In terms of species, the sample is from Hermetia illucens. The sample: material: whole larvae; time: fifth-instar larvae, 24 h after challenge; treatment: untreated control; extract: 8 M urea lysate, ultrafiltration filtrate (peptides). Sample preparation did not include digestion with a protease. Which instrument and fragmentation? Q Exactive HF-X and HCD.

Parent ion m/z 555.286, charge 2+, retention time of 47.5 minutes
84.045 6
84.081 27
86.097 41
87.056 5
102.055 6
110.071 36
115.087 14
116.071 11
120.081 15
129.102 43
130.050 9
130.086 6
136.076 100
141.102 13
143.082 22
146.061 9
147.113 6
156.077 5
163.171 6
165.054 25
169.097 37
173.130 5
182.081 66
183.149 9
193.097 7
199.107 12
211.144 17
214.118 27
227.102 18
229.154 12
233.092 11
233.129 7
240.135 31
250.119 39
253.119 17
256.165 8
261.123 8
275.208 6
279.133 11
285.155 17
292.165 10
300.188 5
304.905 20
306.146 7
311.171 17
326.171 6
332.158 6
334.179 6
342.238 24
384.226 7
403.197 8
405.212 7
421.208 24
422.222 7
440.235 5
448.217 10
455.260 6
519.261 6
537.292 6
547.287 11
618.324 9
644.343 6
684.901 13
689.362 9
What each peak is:
imm. Y 136.076
y1 182.081
internal AAP 240.135
b3 214.118
y4 421.208
b2 143.082
internal AAPA 311.171
y2 253.119
b4 285.155
a2 115.087
b6 547.287
b5 448.217
b7 618.324
b8 689.362
y4-H2O 403.197
y3-H2O 306.146
internal AAYV 405.212
Shortlist:
1. AAAAYVAAPAAY, 0.99
PTMs: none
Explained intensity: 39%
Neutral mass: 1108.557 Da
Order not shown by the fragments: P9-A10